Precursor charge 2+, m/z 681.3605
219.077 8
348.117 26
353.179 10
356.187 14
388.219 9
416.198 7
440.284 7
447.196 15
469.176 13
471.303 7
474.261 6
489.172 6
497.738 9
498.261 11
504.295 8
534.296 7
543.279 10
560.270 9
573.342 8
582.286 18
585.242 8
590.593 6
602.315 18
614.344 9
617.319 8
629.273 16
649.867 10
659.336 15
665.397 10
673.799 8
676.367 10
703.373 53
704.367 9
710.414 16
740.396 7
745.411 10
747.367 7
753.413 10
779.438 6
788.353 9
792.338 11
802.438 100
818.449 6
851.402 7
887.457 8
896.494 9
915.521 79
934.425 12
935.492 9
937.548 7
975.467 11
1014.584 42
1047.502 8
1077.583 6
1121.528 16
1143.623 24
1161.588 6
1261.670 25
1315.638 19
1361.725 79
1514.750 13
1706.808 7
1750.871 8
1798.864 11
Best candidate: M(+15.99)AEVLVTGEQLR (99%)
Modifications: oxidation on M1 | Chemical formula: C57H100N16O20S | Precursor error: +3.2 ppm | Bond coverage: 6 of 11 | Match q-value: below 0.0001 | From protein: DEP domain-containing mTOR-interacting protein (DEPTOR, Q8TB45) | Residues whose order the peaks leave open: M1-A2, G8-R12
Fragment annotation: 219.08 [b2], 348.12 [b3], 447.20 [b4], 560.27 [b5], 602.32 [y5], 659.34 [b6], 703.37 [y6], 802.44 [y7], 915.52 [y8], 1014.58 [y9], 1143.62 [y10]

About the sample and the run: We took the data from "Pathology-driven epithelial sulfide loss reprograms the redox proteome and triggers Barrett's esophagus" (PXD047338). Material from Homo sapiens was analysed. Recorded for this sample: material: esophageal biopsy. The peptides result from digestion with trypsin. Measurements were performed with timsTOF Pro 2 as the instrument.